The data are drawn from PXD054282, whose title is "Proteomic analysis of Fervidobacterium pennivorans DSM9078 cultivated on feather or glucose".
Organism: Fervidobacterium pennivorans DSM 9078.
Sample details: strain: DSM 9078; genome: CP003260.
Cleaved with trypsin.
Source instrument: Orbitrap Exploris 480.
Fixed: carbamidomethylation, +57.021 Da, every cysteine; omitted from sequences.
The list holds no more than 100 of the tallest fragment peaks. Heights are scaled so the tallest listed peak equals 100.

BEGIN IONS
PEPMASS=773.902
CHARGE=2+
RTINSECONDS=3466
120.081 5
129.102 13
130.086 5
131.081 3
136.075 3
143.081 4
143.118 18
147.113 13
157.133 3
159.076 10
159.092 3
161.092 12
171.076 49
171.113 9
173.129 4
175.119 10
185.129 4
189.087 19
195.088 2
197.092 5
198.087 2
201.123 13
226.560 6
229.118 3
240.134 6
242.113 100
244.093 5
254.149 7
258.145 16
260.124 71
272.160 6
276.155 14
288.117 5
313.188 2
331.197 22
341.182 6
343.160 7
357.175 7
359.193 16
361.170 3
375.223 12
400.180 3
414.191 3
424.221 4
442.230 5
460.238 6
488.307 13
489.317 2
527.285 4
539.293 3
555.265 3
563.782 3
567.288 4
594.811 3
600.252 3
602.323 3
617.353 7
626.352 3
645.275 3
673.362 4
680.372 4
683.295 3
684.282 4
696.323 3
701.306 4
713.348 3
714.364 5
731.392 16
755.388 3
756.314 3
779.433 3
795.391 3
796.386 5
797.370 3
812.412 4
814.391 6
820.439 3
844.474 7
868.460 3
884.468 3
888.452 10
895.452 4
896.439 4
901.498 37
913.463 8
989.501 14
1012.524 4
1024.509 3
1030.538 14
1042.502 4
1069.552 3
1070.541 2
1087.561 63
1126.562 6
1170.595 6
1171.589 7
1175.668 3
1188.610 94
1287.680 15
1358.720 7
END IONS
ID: TSAVTGEGLNELVEK - very high
PTMs: none | Chemical formula: C65H111N17O26 | Monoisotopic mass: 1545.7886 Da | Intensity explained: 78% | Protein: GTPase Era (era, H9UA40) | Position in protein: 149-163 | Species: Fervidobacterium pennivorans | Neutral mass: 1545.789 Da
Annotated peaks: b3-18 (242.113), y11 (1188.610), b3 (260.124), y10 (1087.561), b2-18 (171.076), y8 (901.498), a4 (331.197), b2 (189.087), internal AV-28 (143.118), b4 (359.193), y2-18 (258.145), y6 (731.392), y12 (1287.680), y9 (1030.538), y2 (276.155), y1-18 (129.102), y4 (488.307), internal VT (201.123), y1 (147.113), a2 (161.092), y3 (375.223), internal SA (159.076), internal AV (171.113), internal AVT-18 (254.149), y13 (1358.720), y7 (844.474), y11-17 (1171.589), internal LNE (357.175), y5 (617.353), internal AVT (272.160), y11-18 (1170.595), b4-18 (341.182), b5 (460.238), y1-17 (130.086), b5-18 (442.230), y6-17 (714.364), internal TGE (288.117), internal NE (244.093), internal VT-28 (173.129), y9-18 (1012.524), y11^2 (594.811), y10-18 (1069.552), y8-17 (884.468), internal VE (229.118), internal SA-28 (131.081), y10-17 (1070.541)